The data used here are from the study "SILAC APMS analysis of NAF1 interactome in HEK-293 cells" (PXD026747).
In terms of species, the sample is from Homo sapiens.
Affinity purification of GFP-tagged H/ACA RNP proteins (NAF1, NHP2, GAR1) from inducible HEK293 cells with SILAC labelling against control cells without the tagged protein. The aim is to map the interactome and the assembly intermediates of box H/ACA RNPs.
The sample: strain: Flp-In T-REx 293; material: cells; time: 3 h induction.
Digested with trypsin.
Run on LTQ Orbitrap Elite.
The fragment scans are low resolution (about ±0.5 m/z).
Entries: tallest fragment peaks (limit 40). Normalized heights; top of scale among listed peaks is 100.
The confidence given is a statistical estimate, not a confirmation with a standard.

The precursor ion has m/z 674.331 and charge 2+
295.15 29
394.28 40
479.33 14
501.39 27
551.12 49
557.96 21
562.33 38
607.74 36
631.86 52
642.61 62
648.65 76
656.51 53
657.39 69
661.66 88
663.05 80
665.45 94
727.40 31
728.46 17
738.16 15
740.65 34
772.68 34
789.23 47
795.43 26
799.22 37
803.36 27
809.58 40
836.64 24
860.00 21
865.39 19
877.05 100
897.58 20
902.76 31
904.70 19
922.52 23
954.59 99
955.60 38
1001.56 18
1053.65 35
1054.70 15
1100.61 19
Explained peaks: 295.15 [b2], 394.28 [b3], 665.45 [precursor-H2O^2], 727.40 [y6], 728.46 [y6 isotope], 897.58 [y8], 954.59 [y9], 955.60 [y9 isotope], 1053.65 [y10], 1054.70 [y10 isotope]
Proposed sequence: M(+15.99)FVGGLSWDTSK(+4.03) (60%)